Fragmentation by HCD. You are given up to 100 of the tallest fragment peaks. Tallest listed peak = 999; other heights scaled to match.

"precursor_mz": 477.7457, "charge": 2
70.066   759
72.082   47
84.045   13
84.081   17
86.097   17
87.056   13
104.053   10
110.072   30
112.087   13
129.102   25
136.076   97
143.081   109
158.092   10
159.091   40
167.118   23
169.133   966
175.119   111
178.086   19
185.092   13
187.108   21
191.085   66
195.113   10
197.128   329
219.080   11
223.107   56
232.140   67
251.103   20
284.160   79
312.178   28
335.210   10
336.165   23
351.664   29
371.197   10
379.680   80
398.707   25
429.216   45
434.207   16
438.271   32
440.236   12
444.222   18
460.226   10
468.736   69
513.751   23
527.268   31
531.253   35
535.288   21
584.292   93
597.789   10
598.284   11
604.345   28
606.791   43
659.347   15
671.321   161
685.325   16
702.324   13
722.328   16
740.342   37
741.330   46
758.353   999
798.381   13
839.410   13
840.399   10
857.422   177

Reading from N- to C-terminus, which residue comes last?
Arginine [R].

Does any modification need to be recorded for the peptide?
No modifications to list.

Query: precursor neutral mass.
Multiplying (m/z − 1.00728) by 2 gives a neutral mass of 953.477 Da.

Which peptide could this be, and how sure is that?
PVSSGSQHR (prob. 0.90)

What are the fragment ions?
70.066 (imm P), 72.082 (imm V), 84.045 (imm Q-NH3), 110.072 (imm H), 112.087 (imm R-NH3), 158.092 (y1-NH3), 169.133 (a2), 175.119 (y1), 187.108 (int. VS), 197.128 (b2), 284.160 (b3), 312.178 (y2), 336.165 (y6^2), 379.680 (y7^2), 429.216 (y8^2), 440.236 (y3), 468.736 (precursor-H2O^2), 527.268 (y4), 584.292 (y5), 671.321 (y6), 740.342 (y7-H2O), 741.330 (y7-NH3), 758.353 (y7), 839.410 (y8-H2O), 840.399 (y8-NH3), 857.422 (y8)